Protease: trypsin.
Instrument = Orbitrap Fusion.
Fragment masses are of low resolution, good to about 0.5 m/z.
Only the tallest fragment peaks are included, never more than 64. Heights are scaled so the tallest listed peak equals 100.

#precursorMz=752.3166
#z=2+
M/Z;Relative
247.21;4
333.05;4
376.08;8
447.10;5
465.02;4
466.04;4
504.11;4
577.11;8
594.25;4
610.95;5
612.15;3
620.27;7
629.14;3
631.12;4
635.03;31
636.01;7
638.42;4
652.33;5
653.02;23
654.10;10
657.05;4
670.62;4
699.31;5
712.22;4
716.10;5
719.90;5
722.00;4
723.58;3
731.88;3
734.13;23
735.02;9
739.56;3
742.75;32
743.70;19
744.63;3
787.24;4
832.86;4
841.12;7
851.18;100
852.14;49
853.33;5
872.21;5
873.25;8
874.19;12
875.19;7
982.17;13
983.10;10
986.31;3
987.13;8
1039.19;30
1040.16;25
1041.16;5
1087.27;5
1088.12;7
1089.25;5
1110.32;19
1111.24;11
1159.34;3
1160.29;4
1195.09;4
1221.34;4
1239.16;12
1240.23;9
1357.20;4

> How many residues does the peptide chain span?
13 amino acid residues.

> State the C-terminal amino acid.
Lysine, written K.

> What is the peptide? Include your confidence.
YTEAGMPEEDAYK 99%

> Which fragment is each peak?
{"y7": 851.18, "y8": 982.17, "y9": 1039.19, "y10": 1110.32, "y11": 1239.16, "y12++": 670.62, "b4": 465.02, "b6": 653.02, "b12": 1357.20, "y11-H2O": 1221.34, "b3-H2O": 376.08, "b4-H2O": 447.10, "b5-H2O": 504.11, "b6-H2O": 635.03, "b6-H2O isotope": 636.01, "b6 isotope": 654.10, "y7 isotope": 852.14, "y8 isotope": 983.10, "y9 isotope": 1040.16, "y10 isotope": 1111.24, "y11 isotope": 1240.23}

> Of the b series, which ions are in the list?
b4, b6 and b12.